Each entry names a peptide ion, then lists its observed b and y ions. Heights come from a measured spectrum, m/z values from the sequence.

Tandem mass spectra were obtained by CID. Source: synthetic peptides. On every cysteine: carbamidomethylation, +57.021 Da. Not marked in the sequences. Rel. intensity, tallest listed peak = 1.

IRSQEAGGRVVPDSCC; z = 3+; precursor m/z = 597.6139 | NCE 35
179.048 <0.02> y1
179.116 <0.02> b3++
243.145 <0.01> b4++
270.192 <0.01> b2
339.079 <0.02> y2
343.185 <0.01> b6++
357.224 <0.01> b3
371.696 <0.01> b7++
400.206 <0.01> b8++
426.111 <0.01> y3
478.257 <0.01> b9++
485.283 <0.01> b4
496.718 <0.01> y8++
525.229 <0.01> y9++
527.791 <0.01> b10++
541.138 <0.01> y4
553.740 <0.01> y10++
577.325 <1.00> b11++
589.258 <0.01> y11++
614.326 <0.01> b5
625.852 <0.01> b12++
638.191 <0.31> y5
653.779 <0.01> y12++
683.365 <0.05> b13++
685.363 <0.01> b6
717.809 <0.01> y13++
726.881 <0.06> b14++
737.259 <0.01> y6
761.325 <0.03> y14++
806.897 <0.27> b15++
836.328 <0.01> y7
955.507 <0.01> b9
992.429 <0.01> y8
1049.450 <0.01> y9
1054.575 <0.01> b10
1106.472 <0.01> y10
1153.644 <0.01> b11

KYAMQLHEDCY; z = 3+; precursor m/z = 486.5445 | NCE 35
182.081 <1.00> y1
182.105 <1.00> b3++
292.166 <0.01> b2
311.655 <0.04> b5++
342.112 <0.11> y2
362.124 <0.02> y5++
363.203 <0.01> b3
368.197 <0.01> b6++
418.666 <0.02> y6++
436.726 <0.10> b7++
457.139 <0.03> y3
482.695 <0.01> y7++
494.243 <0.04> b4
501.247 <0.06> b8++
548.215 <0.03> y8++
558.761 <0.54> b9++
586.181 <0.03> y4
622.302 <0.06> b5
665.266 <0.16> y10++
723.240 <0.01> y5
735.386 <0.01> b6
836.324 <0.02> y6
872.445 <0.02> b7
964.383 <0.01> y7
1001.487 <0.01> b8
1116.514 <0.01> b9

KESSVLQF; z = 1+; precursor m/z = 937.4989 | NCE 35
294.145 <0.03> y2
345.177 <0.04> b3
407.229 <0.04> y3
432.209 <0.03> b4
506.297 <0.01> y4
531.277 <0.31> b5
593.329 <0.02> y5
644.361 <0.70> b6
680.361 <0.04> y6
772.420 <1.00> b7
809.404 <0.06> y7

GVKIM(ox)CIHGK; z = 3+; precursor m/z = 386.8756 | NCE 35
143.100 <0.01> b3++
147.113 <0.01> y1
157.097 <0.06> b2
171.100 <0.01> y3++
204.134 <0.06> y2
227.642 <0.02> y4++
273.159 <0.01> b5++
285.192 <0.01> b3
307.658 <0.03> y5++
341.193 <0.14> y3
353.175 <0.02> b6++
381.175 <0.17> y6++
398.276 <0.02> b4
409.717 <0.01> b7++
437.717 <0.16> y7++
454.277 <0.03> y4
478.246 <0.03> b8++
501.765 <1.00> y8++
506.757 <0.03> b9++
545.312 <0.02> b5
551.299 <0.02> y9++
614.308 <0.05> y5
705.342 <0.02> b6
761.343 <0.01> y6
818.426 <0.01> b7
874.427 <0.01> y7

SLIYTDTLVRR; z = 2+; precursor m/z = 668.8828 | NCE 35
201.123 <0.07> b2
314.207 <0.17> b3
322.714 <0.36> y5++
331.220 <0.05> y2
380.227 <0.08> y6++
430.288 <0.03> y3
477.271 <0.06> b4
512.283 <0.13> y8++
543.373 <0.06> y4
568.825 <0.13> y9++
578.318 <0.04> b5
581.827 <0.04> b10++
625.367 <0.05> y10++
644.420 <1.00> y5
693.345 <0.13> b6
759.447 <0.07> y6
794.393 <0.04> b7
860.495 <0.08> y7
907.477 <0.01> b8
1006.546 <0.30> b9
1023.558 <0.09> y8
1136.642 <0.03> y9
1162.647 <0.32> b10

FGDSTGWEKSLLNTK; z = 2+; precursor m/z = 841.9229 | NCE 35
248.160 <0.07> y2
320.124 <0.08> b3
362.203 <0.23> y3
402.253 <0.02> y7++
407.156 <0.04> b4
466.774 <0.03> y8++
475.287 <0.21> y4
508.204 <0.06> b5
548.241 <0.04> b10++
559.814 <0.04> y9++
565.225 <0.04> b6
588.325 <0.25> y10++
588.372 <0.25> y5
604.783 <0.02> b11++
638.848 <0.17> y11++
661.325 <0.02> b12++
675.404 <0.51> y6
682.364 <1.00> y12++
718.346 <0.04> b13++
739.878 <0.24> y13++
751.305 <0.13> b7
768.389 <0.22> y14++
768.870 <0.22> b14++
803.499 <0.52> y7
880.347 <0.15> b8
932.541 <0.58> y8
1008.442 <0.11> b9
1095.474 <0.08> b10
1118.620 <0.26> y9
1175.642 <0.54> y10
1208.558 <0.24> b11
1276.690 <0.15> y11
1321.642 <0.32> b12
1363.722 <0.03> y12
1435.685 <0.19> b13
1478.749 <0.02> y13
1535.770 <0.02> y14
1536.733 <0.05> b14

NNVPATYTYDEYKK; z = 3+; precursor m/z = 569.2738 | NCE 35
229.093 <0.13> b2
275.208 <0.01> y2
284.160 <0.01> y4++
328.162 <0.20> b3
341.674 <0.01> y5++
423.206 <0.01> y6++
425.214 <0.01> b4
438.271 <0.01> y3
473.729 <0.01> y7++
496.251 <0.01> b5
555.261 <0.01> y8++
567.314 <0.01> y4
597.299 <0.01> b6
605.785 <0.01> y9++
641.304 <0.07> y10++
682.341 <0.01> y5
689.830 <1.00> y11++
739.364 <0.67> y12++
760.362 <0.01> b7
780.354 <0.01> b13++
796.386 <0.07> y13++
845.404 <0.01> y6
861.410 <0.01> b8
946.452 <0.01> y7
1024.473 <0.01> b9
1109.515 <0.01> y8
1139.500 <0.01> b10
1210.563 <0.01> y9
1268.543 <0.01> b11
1281.600 <0.01> y10
1378.652 <0.01> y11
1431.606 <0.01> b12

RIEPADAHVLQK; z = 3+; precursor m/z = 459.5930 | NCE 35
138.089 <0.01> y2++
147.113 <0.05> y1
200.121 <0.01> b3++
244.166 <0.01> y4++
248.648 <0.01> b4++
270.192 <0.01> b2
275.171 <0.04> y2
284.166 <0.02> b5++
312.695 <0.15> y5++
348.214 <0.55> y6++
377.198 <0.02> b7++
388.255 <0.17> y3
399.235 <0.11> b3
405.727 <0.02> y7++
441.246 <1.00> y8++
445.728 <0.39> b8++
487.324 <0.20> y4
489.772 <0.07> y9++
495.262 <0.30> b9++
496.288 <0.03> b4
551.804 <0.16> b10++
554.293 <0.02> y10++
567.325 <0.09> b5
610.835 <0.01> y11++
615.833 <0.26> b11++
624.383 <0.12> y5
682.352 <0.41> b6
695.420 <0.01> y6
753.389 <0.12> b7
810.447 <0.02> y7
881.484 <0.01> y8
890.448 <0.01> b8
978.537 <0.01> y9
989.516 <0.01> b9
1102.600 <0.01> b10
1107.579 <0.01> y10
1220.663 <0.01> y11

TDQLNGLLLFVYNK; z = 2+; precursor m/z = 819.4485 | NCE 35
261.156 <0.08> y2
345.140 <0.10> b3
424.219 <0.54> y3
458.225 <0.11> b4
505.308 <0.01> y8++
523.287 <0.57> y4
572.267 <0.10> b5
590.840 <0.01> y10++
629.289 <0.05> b6
647.382 <0.02> y11++
670.356 <1.00> y5
711.411 <0.34> y12++
742.373 <0.20> b7
768.925 <0.02> y13++
783.440 <0.63> y6
855.457 <0.24> b8
896.524 <0.58> y7
968.541 <0.43> b9
1009.608 <0.12> y8
1066.630 <0.47> y9
1115.609 <0.32> b10
1180.672 <0.53> y10
1214.678 <0.50> b11
1293.757 <0.16> y11
1377.741 <0.19> b12
1421.815 <0.02> y12
1491.784 <0.07> b13